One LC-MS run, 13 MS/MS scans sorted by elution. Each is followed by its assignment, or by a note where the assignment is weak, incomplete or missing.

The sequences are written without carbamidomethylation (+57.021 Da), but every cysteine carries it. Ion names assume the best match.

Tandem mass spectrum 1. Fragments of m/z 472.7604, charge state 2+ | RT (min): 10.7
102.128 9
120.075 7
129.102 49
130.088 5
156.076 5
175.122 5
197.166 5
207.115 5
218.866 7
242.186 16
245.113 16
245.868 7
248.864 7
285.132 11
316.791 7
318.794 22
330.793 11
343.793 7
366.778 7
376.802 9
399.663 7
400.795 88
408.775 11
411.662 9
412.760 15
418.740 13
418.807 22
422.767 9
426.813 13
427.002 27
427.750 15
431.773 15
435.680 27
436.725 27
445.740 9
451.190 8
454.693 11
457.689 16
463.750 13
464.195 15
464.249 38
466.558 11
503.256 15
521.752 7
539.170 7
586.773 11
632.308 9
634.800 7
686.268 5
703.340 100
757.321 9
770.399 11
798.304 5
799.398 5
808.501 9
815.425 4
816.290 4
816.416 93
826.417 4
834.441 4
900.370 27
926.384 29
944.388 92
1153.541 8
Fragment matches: 175.12: y1, 703.34: y6, 816.42: y7, 242.19: b2, 770.40: b7, 799.40: y7-NH3, 463.75: parent-H2O++, 464.25: parent-NH3++
Sequences that fit:
- KIDENVAR (prob. 0.80)

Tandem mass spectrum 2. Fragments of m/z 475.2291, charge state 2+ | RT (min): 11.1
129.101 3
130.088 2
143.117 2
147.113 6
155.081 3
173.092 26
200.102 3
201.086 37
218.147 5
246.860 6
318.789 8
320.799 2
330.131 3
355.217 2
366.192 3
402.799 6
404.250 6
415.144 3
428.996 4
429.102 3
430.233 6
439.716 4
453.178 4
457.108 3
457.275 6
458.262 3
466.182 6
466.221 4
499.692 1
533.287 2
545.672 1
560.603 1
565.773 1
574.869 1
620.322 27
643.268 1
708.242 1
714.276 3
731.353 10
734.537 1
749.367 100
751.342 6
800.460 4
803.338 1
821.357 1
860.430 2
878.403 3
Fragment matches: 147.11: y1, 218.15: y2, 404.25: y4, 533.29: y5, 620.32: y6, 749.37: y7, 878.40: y8, 439.72: y8++, 201.09: b2, 330.13: b3, 803.34: b8, 129.10: y1-H2O, 130.09: y1-NH3, 731.35: y7-H2O, 173.09: a2, 466.22: parent-H2O++
Sequences that fit:
- AEESESVAK (prob. 0.99)

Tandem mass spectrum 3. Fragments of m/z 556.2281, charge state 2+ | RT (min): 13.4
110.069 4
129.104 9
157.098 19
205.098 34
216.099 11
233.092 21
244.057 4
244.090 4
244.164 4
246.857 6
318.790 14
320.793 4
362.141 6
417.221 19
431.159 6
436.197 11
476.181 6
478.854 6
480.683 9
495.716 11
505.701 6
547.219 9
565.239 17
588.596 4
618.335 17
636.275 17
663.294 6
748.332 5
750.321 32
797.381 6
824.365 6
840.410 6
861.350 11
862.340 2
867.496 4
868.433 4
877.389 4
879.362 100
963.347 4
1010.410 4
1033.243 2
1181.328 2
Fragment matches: 436.20: y3, 565.24: y4, 636.28: y5, 750.32: y6, 879.36: y7, 1010.41: y8, 505.70: y8++, 233.09: b2, 362.14: b3, 476.18: b4, 547.22: b5, 861.35: y7-H2O, 862.34: y7-NH3, 205.10: a2, 216.10: int. EN-CO, 244.09: int. EN
Sequences that fit:
- TMENAETCR (prob. 0.99)

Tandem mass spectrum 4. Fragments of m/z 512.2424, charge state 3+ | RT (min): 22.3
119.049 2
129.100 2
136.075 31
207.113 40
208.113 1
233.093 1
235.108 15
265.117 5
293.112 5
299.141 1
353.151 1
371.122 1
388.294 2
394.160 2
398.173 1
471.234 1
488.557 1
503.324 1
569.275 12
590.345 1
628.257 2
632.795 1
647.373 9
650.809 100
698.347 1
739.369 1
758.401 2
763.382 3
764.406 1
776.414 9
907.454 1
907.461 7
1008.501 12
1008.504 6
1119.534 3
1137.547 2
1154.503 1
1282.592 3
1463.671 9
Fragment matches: 388.29: y3, 503.32: y4, 590.35: y5, 647.37: y6, 776.41: y7, 907.45: y8, 1008.50: y9, 1137.55: y10, 569.28: y10++, 650.81: y11++, 1463.67: y12, 235.11: b2, 398.17: b3, 628.26: b5, 758.40: y7-H2O, 1119.53: y10-H2O, 1282.59: y11-H2O, 207.11: a2, 233.09: int. TM, 265.12: int. YE-CO, 293.11: int. YE, 394.16: int. YET, 136.08: imm Y
Sequences that fit:
- AYYETMEGSDLKK (prob. 0.99)

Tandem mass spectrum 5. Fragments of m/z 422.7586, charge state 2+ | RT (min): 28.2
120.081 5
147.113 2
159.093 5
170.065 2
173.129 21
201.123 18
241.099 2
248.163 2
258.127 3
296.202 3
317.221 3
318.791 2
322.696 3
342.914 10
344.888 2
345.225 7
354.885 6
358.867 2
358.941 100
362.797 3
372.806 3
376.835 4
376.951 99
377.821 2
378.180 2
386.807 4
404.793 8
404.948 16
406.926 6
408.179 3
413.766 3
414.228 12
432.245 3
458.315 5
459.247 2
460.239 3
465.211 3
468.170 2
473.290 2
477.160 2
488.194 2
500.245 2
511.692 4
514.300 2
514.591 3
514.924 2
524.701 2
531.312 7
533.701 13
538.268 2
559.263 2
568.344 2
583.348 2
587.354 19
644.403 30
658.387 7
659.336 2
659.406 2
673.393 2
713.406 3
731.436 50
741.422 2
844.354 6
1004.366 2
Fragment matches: 147.11: y1, 317.22: y3, 432.25: y4, 531.31: y5, 644.40: y6, 731.44: y7, 201.12: b2, 414.23: y4-H2O, 713.41: y7-H2O, 296.20: b3-H2O, 173.13: a2
Sequences that fit:
- ISLVDVAK (prob. 0.99)

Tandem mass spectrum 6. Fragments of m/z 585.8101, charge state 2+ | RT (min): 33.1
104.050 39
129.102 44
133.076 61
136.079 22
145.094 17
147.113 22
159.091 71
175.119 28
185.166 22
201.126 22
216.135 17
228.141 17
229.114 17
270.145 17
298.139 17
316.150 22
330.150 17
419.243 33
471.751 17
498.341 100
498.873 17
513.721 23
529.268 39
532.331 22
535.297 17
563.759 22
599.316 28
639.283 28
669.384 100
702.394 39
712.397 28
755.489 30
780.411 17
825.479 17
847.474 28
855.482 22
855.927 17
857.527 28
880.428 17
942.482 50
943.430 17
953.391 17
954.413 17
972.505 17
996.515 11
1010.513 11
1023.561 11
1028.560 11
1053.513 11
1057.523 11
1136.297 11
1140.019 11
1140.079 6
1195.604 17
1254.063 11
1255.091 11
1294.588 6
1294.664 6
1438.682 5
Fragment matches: 175.12: y1, 419.24: y3, 532.33: y4, 669.38: y5, 855.48: y6, 942.48: y7, 471.75: y7++, 1057.52: y8, 529.27: y8++, 229.11: b2, 316.15: b3, 639.28: b5, 996.52: b8, 298.14: b3-H2O, 201.13: a2, 104.05: imm M, 159.09: imm W
Sequences that fit:
- IDSWHILMR (prob. 0.99)

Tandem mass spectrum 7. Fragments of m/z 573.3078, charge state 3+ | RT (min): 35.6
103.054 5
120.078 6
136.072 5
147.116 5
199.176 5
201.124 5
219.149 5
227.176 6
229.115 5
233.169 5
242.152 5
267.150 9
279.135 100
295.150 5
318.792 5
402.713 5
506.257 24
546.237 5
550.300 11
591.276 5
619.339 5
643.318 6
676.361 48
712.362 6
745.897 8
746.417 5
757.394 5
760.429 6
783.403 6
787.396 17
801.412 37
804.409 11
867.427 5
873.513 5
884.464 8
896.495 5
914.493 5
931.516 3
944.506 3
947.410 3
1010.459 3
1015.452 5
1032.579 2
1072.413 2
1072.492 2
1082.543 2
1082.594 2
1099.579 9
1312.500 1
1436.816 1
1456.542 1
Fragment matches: 506.26: y5, 619.34: y6, 676.36: y7, 804.41: y8, 402.71: y8++, 801.41: b8, 914.49: b9, 1099.58: b11, 787.40: y8-NH3, 712.36: b7-H2O, 783.40: b8-H2O, 896.50: b9-H2O, 1082.54: b11-NH3, 201.12: int. IS
Sequences that fit:
- VPLEGFSALQGISGSQK (prob. 0.90)

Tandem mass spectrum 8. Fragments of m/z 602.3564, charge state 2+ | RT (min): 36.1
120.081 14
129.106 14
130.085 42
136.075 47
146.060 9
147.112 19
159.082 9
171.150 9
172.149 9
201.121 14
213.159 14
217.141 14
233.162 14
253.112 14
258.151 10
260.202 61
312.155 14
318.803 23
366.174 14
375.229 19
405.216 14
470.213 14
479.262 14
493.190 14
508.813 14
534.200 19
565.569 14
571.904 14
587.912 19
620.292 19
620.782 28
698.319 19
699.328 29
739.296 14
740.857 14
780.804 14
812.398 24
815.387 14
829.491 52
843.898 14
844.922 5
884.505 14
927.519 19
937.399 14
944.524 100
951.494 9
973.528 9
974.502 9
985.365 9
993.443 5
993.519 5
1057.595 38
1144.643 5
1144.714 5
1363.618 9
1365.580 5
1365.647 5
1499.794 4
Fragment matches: 147.11: y1, 260.20: y2, 375.23: y3, 829.49: b7, 944.52: b8, 1057.60: b9, 130.09: y1-NH3, 120.08: imm F
Sequences that fit:
- RFALLIDDLK (prob. 0.75)

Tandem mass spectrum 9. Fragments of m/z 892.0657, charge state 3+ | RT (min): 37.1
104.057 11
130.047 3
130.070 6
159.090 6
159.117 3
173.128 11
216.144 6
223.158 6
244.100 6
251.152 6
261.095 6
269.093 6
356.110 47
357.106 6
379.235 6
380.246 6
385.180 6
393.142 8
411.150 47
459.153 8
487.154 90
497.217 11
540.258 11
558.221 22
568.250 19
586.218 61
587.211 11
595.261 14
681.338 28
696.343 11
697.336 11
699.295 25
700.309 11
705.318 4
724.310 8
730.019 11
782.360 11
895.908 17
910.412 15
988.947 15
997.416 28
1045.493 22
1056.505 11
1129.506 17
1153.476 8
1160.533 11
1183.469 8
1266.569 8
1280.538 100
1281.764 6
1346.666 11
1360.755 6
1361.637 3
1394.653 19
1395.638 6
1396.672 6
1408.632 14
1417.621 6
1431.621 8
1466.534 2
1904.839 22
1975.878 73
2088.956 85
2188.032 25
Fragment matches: 595.26: y4, 724.31: y5, 997.42: y7, 1183.47: y9, 1280.54: y10, 1408.63: y11, 1904.84: y15, 1975.88: y16, 2088.96: y17, 2188.03: y18, 356.11: b3, 487.15: b4, 586.22: b5, 699.30: b6, 1153.48: b10, 1266.57: b11, 1394.65: b12, 459.15: a4, 558.22: a5, 251.15: int. HL, 497.22: int. DMHL, 159.09: imm W
Sequences that fit:
- (-17.03)-QDEMVLADMHLKPGESWEYCPR (prob. 0.99)

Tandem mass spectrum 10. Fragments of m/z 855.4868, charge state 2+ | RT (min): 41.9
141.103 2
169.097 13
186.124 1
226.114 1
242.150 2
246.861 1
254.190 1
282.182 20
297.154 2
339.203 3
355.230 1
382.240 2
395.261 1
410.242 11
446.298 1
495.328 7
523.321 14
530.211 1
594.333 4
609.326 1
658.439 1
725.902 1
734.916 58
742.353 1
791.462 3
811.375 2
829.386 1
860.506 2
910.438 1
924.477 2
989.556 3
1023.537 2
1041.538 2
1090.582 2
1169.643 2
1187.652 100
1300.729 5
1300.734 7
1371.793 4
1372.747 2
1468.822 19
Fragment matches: 446.30: y4, 658.44: y6, 860.51: y8, 989.56: y9, 1090.58: y10, 1187.65: y11, 594.33: y11++, 1300.73: y12, 1371.79: y13, 1468.82: y14, 734.92: y14++, 791.46: y15++, 242.15: b3, 339.20: b4, 410.24: b5, 523.32: b6, 1169.64: y11-H2O, 725.90: y14-H2O++, 495.33: a6, 141.10: int. PA-CO, 169.10: int. PA, 282.18: int. AIP, 530.21: int. PTESD, 609.33: int. PALPTE
Sequences that fit:
- GAIPALPTESDVLSLVK (prob. 0.99)

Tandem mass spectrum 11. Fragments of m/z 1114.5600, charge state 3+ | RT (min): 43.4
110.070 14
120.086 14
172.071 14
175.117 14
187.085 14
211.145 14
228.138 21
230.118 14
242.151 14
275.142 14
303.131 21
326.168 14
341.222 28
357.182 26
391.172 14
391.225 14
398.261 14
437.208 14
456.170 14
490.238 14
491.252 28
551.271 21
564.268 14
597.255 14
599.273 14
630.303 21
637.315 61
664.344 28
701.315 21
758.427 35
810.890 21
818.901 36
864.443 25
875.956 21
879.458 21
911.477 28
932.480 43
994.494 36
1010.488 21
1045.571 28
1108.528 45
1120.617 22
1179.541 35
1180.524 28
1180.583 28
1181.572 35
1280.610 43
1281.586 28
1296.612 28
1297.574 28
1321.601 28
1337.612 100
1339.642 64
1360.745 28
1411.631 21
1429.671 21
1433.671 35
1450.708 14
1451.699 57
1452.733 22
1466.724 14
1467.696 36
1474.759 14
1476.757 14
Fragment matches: 637.32: y5, 864.44: y7, 1108.53: y9, 1179.54: y10, 1280.61: y11, 1337.61: y12, 1450.71: y13, 303.13: b3, 630.30: b6, 1296.61: b12, 1466.72: b14, 818.90: b16++, 1433.67: y13-NH3, 242.15: int. GLA, 110.07: imm H
Sequences that fit:
- STNVEVIQHGACLGLGLAALGTADENIFDDIK (prob. 0.90)

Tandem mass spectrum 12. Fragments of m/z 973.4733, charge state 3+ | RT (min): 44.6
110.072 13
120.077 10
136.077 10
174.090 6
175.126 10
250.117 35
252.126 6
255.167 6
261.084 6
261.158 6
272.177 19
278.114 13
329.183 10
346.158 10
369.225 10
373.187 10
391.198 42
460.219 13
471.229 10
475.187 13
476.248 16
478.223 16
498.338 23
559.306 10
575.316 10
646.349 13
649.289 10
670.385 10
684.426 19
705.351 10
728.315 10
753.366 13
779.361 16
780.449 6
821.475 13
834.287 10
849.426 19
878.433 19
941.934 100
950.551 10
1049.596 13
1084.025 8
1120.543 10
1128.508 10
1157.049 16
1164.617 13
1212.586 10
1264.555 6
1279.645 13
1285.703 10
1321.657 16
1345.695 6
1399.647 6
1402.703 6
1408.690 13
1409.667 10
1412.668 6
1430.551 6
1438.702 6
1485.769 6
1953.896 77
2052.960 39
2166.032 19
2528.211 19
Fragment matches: 498.34: y4, 684.43: y5, 821.48: y6, 1049.60: y8, 1164.62: y9, 1279.65: y10, 1408.69: y11, 941.93: y15++, 1953.90: y16, 2052.96: y17, 2166.03: y18, 1157.05: y19++, 2528.21: y21, 1402.70: y23++, 278.11: b2, 391.20: b3, 478.22: b4, 753.37: b6, 1212.59: y20-NH3++, 261.08: b2-NH3, 373.19: b3-H2O, 460.22: b4-H2O, 849.43: b7-NH3, 250.12: a2, 261.16: int. FL, 329.18: int. LSQ, 476.25: int. LSQF, 110.07: imm H, 136.08: imm Y
Sequences that fit:
- NYLSQFLVAPDFDEDDVEHWLLPR (prob. 0.99)

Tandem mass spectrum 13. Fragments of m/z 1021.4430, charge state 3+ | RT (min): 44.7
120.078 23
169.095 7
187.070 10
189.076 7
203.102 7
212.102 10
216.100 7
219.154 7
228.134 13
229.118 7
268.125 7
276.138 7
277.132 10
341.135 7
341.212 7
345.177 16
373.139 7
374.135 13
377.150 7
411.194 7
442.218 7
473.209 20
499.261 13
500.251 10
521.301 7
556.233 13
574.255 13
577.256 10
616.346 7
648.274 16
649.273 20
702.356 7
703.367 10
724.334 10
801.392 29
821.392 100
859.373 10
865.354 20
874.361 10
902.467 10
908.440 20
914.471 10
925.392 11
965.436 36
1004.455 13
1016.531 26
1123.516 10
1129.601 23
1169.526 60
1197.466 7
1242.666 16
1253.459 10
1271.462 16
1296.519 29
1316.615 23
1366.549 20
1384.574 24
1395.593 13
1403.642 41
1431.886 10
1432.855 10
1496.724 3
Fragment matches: 577.26: y7, 724.33: y8, 821.39: y9, 411.19: y9++, 908.44: y10, 965.44: y11, 1169.53: y13, 1316.62: y14, 1403.64: y15, 187.07: b2, 1271.46: b14, 1384.57: b15, 1004.46: y12-H2O, 1253.46: b14-H2O, 1366.55: b15-H2O, 865.35: b18-NH3++, 229.12: int. DI, 473.21: int. PFGGGG, 120.08: imm F
Sequences that fit:
- EGMGGGGGGHDPFDIFQSFFGGSPFGGGGSSR (prob. 0.90)

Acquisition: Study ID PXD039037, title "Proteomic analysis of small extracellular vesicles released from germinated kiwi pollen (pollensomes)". Derived from Actinidia chinensis. EVs pelleted by ultracentrifugation (100000 g) from germination medium, lysed in RIPA, S-trap trypsin digestion, RP-HPLC (C18 microflow) on TripleTOF 6600+, data-dependent acquisition (Top 30). Sample details: material: extracellular vesicles from pollen; treatment: germinated pollen; medium: germination medium (10% sucrose, boric acid, calcium nitrate). enzyme=trypsin. Spectra were acquired on TripleTOF 6600.